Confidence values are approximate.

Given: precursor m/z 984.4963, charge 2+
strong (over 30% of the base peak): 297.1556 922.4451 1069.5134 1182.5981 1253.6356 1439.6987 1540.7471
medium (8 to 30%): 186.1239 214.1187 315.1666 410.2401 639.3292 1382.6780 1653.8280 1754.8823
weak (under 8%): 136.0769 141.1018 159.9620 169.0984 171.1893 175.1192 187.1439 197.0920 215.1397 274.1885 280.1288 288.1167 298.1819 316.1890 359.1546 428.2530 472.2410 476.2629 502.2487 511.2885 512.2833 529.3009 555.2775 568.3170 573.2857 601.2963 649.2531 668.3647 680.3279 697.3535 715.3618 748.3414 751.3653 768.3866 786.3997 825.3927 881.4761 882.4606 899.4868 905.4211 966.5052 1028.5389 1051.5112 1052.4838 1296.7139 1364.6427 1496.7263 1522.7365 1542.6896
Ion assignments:
- 175.1192: y1 +R
- 274.1885: y2 +V
- 476.2629: y4 +AM
- 639.3292: y5 +Y
- 825.3927: y7 +GE
- 922.4451: y8 +P
- 1069.5134: y9 +F
- 1182.5981: y10 +L
- 1253.6356: y11 +A
- 1382.6780: y12 +E
- 1439.6987: y13 +G
- 1540.7471: y14 +T
- 1653.8280: y15 +I
- 1754.8823: y16 +T
- 214.1187: b2 +NV
- 315.1666: b3 +T
- 428.2530: b4 +I
- 529.3009: b5 +T
- 715.3618: b7 +GE
- 786.3997: b8 +A
- 899.4868: b9 +L
- 905.4211: y8-NH3
- 1051.5112: y9-H2O
- 1052.4838: y9-NH3
- 1522.7365: y14-H2O
- 197.0920: b2-NH3
- 297.1556: b3-H2O
- 410.2401: b4-H2O
- 511.2885: b5-H2O
- 697.3535: b7-H2O
- 768.3866: b8-H2O
- 881.4761: b9-H2O
- 882.4606: b9-NH3
- 1028.5389: b10-H2O
- 186.1239: a2
- 187.1439: TI-CO internal
- 215.1397: TI internal
- 288.1167: TGE internal
- 316.1890: TIT internal
- 359.1546: TGEA internal
- 136.0769: imm. Y
Interpretation: NVTITGEALFPGEYAMVR, 99%
Mods: none; Precursor mass error: -2.1 ppm; Matched intensity: 91%; Bond coverage: 14 of 17; Neutral mass: 1966.978 Da; Order not shown by the fragments: N1-V2, G12-E13, A15-M16

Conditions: The origin of the sample is Segatella baroniae B14. Protein extraction, SDS-PAGE, in-gel tryptic digest, STAGE tips; nano-LC (C18, 110 min gradient) on Q Exactive HF-X, label-free quantification with MaxQuant. Enzyme: trypsin. Fragmentation method: HCD.